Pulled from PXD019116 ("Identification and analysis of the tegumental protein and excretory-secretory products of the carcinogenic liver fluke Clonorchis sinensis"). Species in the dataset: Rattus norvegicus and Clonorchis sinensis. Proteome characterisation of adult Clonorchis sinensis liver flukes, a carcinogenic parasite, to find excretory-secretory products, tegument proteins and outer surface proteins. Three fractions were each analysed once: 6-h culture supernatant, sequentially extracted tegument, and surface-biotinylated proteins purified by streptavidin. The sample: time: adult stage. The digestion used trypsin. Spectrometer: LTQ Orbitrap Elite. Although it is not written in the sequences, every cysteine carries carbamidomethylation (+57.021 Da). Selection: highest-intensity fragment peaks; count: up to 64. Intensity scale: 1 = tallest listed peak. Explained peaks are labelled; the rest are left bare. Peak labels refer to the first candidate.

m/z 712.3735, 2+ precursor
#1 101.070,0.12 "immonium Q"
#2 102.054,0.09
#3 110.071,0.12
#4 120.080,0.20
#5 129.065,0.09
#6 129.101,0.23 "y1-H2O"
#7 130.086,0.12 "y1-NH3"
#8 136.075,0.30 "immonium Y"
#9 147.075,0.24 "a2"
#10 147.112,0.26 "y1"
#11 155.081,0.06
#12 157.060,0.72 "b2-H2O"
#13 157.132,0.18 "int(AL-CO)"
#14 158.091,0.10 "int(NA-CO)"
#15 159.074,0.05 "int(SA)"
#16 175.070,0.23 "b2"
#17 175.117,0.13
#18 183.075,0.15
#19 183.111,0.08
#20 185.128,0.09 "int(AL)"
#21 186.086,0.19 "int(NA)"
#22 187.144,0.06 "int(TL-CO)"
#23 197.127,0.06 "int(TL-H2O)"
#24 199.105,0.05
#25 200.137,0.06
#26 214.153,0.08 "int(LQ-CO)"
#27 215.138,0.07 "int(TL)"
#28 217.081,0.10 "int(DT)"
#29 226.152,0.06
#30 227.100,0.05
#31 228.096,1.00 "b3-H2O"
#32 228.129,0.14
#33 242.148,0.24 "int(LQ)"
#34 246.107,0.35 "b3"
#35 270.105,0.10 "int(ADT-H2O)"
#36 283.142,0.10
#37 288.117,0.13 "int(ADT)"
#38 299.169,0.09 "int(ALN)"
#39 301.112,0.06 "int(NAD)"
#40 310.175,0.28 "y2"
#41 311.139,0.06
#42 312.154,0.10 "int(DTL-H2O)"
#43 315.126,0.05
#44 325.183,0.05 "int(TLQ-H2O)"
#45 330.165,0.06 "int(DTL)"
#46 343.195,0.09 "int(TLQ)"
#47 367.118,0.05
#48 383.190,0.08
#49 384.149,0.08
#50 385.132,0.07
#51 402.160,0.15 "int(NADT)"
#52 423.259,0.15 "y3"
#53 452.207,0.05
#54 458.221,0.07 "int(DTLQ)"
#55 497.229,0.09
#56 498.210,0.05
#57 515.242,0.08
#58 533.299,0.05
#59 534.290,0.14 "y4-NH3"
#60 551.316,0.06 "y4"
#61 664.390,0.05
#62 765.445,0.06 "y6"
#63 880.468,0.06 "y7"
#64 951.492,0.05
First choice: SSALNADTLQLYK
Conf.: confident
Mods: none | Monoisotopic mass: 1422.7355 Da | Mass error: -2.1 ppm | Backbone bonds with an ion: 8 of 12 | Neutral mass: 1422.732 Da | Specificity: one end was not made by the enzyme | Order not shown by the fragments: L4-A6, T8-L9